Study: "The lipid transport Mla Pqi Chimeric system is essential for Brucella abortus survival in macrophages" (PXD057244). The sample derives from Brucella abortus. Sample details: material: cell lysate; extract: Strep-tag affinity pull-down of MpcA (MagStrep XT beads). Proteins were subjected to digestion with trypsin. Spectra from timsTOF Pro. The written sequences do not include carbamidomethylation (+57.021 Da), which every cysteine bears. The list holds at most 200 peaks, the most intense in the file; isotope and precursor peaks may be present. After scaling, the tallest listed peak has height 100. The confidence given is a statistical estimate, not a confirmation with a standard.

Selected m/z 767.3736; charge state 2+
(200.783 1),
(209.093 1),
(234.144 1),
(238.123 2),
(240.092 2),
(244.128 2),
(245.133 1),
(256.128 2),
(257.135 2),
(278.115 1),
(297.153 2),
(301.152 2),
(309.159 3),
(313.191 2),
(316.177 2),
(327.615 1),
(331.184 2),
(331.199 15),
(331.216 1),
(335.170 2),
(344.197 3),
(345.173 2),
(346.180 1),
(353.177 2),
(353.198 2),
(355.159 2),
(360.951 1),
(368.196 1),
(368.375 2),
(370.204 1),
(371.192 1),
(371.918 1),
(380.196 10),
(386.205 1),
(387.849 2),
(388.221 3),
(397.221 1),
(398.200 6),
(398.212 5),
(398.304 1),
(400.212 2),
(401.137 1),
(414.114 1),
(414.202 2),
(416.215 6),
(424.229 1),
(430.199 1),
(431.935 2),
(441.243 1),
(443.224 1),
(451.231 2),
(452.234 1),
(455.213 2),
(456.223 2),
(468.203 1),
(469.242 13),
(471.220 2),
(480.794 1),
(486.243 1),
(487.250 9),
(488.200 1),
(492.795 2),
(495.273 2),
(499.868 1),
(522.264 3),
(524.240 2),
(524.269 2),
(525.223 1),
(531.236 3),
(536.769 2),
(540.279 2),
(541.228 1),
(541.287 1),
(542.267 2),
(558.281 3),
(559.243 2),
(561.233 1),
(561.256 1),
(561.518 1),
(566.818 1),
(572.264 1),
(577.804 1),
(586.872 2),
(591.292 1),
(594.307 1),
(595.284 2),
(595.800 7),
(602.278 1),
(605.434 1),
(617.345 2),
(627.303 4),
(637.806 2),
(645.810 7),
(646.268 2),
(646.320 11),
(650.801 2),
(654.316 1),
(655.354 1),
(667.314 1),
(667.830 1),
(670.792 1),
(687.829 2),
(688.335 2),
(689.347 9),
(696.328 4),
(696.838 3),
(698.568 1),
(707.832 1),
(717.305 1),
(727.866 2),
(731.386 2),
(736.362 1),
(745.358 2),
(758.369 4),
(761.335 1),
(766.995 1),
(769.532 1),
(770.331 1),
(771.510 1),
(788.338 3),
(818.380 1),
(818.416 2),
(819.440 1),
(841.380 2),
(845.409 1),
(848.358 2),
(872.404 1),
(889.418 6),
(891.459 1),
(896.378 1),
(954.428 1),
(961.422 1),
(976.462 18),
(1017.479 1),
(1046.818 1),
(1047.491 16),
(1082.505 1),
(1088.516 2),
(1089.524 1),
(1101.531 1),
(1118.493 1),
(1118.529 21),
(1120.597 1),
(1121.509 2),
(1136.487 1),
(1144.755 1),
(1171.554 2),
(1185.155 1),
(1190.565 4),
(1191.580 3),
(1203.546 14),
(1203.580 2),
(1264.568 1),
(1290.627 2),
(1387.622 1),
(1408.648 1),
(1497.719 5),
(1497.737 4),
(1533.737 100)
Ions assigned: 1533.737 -> precursor, 1118.529 -> y11, 976.462 -> y9, 1047.491 -> y10, 331.199 -> y3, 1203.546 -> b13, 469.242 -> b6-H2O, 689.347 -> y6, 487.250 -> b6, 645.810 -> y13^2+, 416.215 -> b5, 398.200 -> b5-H2O, 889.418 -> y8, 758.369 -> precursor-H2O^2+, 696.328 -> y14^2+, 627.303 -> b8-H2O, 558.281 -> b7, 388.221 -> a5, 524.240 -> y10^2+, 595.284 -> y12^2+, 313.191 -> y3-H2O, 687.829 -> y14-NH3^2+, 244.128 -> b3, 688.335 -> y14-NH3^2+ isotope, 650.801 -> b14^2+, 1290.627 -> y13, 301.152 -> AAAS internal, 1171.554 -> y12-H2O, 345.173 -> b4, 540.279 -> b7-H2O, 1088.516 -> b12, 234.144 -> y2, 1387.622 -> b15, 1089.524 -> b12 isotope, 561.256 -> y5, 488.200 -> EKDD internal, 818.380 -> y7, 602.278 -> b13^2+, 872.404 -> y8-NH3, 845.409 -> b10
Sequence: AATTAAASAEKDDPSK (99%)
Modified residues: none | Theoretical neutral mass: 1532.7318 Da | Share of listed intensity explained: 58% | Bond coverage: 14 of 15 | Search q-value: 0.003 | Protein's organism: Brucella abortus | Neutral mass: 1532.733 Da